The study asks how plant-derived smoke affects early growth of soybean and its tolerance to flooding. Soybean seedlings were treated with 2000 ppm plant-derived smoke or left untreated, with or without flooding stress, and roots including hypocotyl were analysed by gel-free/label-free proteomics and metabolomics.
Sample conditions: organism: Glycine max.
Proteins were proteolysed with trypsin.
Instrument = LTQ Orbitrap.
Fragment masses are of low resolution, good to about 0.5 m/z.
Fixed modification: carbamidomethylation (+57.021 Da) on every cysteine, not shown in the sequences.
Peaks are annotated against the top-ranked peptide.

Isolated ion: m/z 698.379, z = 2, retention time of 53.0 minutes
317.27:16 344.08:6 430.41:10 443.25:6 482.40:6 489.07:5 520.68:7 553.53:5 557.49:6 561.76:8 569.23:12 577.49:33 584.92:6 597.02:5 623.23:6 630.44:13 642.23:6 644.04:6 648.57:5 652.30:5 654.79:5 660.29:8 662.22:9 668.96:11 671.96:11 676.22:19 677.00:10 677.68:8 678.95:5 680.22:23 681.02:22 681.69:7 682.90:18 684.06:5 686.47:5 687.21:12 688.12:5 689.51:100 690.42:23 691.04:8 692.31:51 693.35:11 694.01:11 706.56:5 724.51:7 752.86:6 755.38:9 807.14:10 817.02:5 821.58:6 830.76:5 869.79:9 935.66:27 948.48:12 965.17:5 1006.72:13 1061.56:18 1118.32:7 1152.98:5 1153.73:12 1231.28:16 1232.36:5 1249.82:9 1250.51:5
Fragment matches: y3 +GLK (317.27), y4 +L (430.41), y6 +YI (706.56), y7 +D (821.58), y8 +N (935.66), y9 +A (1006.72), y10 +F (1153.73), y10 2+ (577.49), b4-H2O (443.25), b5-H2O (557.49), b8-H2O (948.48), b9-H2O (1061.56), b11 or y11-NH3 (1249.82), parent-H2O 2+ (689.51)
Best candidate: ELFANDYILGLK
ID confidence: confident, 99%
PTMs: none
Formula: C66H102N14O19
Share of listed intensity explained: 36%
Bond coverage: 7 of 11
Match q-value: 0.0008
Residues the ladder does not order: E1-L2, Y7-I8, G10-K12